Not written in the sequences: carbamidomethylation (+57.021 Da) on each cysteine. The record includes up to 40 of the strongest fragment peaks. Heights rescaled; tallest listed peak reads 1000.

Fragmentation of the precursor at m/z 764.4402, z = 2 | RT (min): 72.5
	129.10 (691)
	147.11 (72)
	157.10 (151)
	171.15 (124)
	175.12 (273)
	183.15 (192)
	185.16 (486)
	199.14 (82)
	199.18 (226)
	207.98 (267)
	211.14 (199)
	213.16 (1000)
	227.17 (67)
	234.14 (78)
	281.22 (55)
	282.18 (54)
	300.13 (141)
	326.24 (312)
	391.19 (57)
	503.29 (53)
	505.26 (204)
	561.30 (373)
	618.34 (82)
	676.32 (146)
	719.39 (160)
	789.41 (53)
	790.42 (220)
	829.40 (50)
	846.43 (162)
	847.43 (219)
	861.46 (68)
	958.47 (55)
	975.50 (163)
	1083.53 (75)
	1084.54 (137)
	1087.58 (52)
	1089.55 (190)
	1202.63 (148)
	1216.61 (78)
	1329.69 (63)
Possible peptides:
#1 VLLINNAATLGDVSK | firm, 99%
Mods: none
Elemental formula: C67H118N18O22
Calculated mass: 1526.8668 Da
Error: -0.6 ppm
Intensity explained: 60%
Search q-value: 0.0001
Protein's organism: Felis catus
Measured neutral mass: 1526.866 Da
What each peak is: 129.10 (y1-18), 147.11 (y1), 185.16 (a2), 199.18 (internal LL-28), 213.16 (b2), 227.17 (internal LL), 234.14 (y2), 300.13 (internal NNA), 326.24 (b3), 505.26 (y5), 618.34 (y6), 719.39 (y7), 790.42 (y8), 861.46 (y9), 958.47 (y10-17), 975.50 (y10), 1089.55 (y11), 1202.63 (y12)

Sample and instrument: Sample from Felis catus. Conditions of this sample: material: brain tissue; health: healthy. Proteolytic enzyme: trypsin. Recorded with HCD fragmentation (instrument: Q Exactive HF).